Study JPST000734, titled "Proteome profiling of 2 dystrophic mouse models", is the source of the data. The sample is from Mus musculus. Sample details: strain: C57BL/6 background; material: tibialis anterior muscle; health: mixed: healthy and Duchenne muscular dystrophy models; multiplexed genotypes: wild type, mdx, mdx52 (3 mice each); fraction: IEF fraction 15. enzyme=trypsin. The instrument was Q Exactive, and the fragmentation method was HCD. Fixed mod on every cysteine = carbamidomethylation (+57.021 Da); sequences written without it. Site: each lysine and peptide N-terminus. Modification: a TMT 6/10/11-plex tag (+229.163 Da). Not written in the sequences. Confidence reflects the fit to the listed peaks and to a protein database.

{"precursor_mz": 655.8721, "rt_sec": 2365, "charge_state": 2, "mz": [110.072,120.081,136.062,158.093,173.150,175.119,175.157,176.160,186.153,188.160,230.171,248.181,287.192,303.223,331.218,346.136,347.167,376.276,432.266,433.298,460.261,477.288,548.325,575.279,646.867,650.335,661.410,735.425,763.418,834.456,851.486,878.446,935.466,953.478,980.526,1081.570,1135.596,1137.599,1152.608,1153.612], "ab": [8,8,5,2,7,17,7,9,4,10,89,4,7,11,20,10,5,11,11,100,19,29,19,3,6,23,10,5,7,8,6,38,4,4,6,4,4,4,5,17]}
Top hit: TEW[+3.9949]LDGK - 0.90
Modified residues: oxidation to kynurenine on W3; Elemental formula: C53[13C]8H97N11[15N]2O18; Explained intensity: 70%; Protein: Peptidyl-prolyl cis-trans isomerase A (Ppia, P17742); Protein positions: 119-125; Protein's organism: Mus musculus
Matched peaks:
y_2 433.298
cleaved tag 230.171
b_5 878.446
b_3 650.335
b_1 331.218
b_2 460.261
y_3 548.325
a_1 303.223
a_2 432.266
y_1 376.276
y_4 661.410
y_5-NH3 834.456
b_4 763.418
y_5 851.486
y_6 980.526
precursor-H2O 2+ 646.867
a_4 735.425
b_6 935.466